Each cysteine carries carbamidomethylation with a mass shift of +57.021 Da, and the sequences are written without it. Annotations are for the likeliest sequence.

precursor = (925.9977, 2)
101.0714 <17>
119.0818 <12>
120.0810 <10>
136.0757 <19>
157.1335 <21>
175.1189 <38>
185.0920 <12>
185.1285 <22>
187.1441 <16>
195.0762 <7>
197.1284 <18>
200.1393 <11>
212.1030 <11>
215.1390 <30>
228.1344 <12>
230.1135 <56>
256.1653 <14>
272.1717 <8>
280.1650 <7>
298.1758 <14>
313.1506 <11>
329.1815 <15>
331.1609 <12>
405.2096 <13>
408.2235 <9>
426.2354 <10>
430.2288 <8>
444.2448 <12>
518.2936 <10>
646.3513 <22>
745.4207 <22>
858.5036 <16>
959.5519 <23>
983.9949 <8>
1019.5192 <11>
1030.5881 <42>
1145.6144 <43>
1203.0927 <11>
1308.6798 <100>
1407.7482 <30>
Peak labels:
175.1189	y1
405.2096	y3
518.2936	y4
646.3513	y5
745.4207	y6
858.5036	y7
959.5519	y8
1030.5881	y9
1145.6144	y10
1308.6798	y11
1407.7482	y12
215.1390	b2
444.2448	b4
197.1284	b2-H2O
298.1758	b3-H2O
426.2354	b4-H2O
187.1441	a2
200.1393	internal QV-CO
212.1030	internal TQ-H2O
228.1344	internal QV
230.1135	internal TQ
313.1506	internal TTQ-H2O
329.1815	internal TQV
331.1609	internal TTQ
430.2288	internal TTQV
101.0714	Q immonium
136.0757	Y immonium
What it could be:
- LTTQVYDATLVQLTER (confidence 0.99)
PTMs: none
Elemental formula: C81H135N21O28
Monoisotopic mass: 1849.9785 Da
Mass error: +1.2 ppm
Explained intensity: 80%
Bonds covered: 12 of 15
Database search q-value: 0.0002
Precursor neutral mass: 1849.981 Da
Stretches of unproven order: L1-T2, T3-Q4, T14-E15

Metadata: The sample material stems from Synechococcus elongatus PCC 7942 = FACHB-805. Sample conditions: strain: PCC 7942; material: isolated thylakoid membranes; genotype: wild type; medium: BG11; treatment: growth light (40 µmol photons m-2 s-1); time: 14 days. Protein cleavage by trypsin. The instrument used was Q Exactive.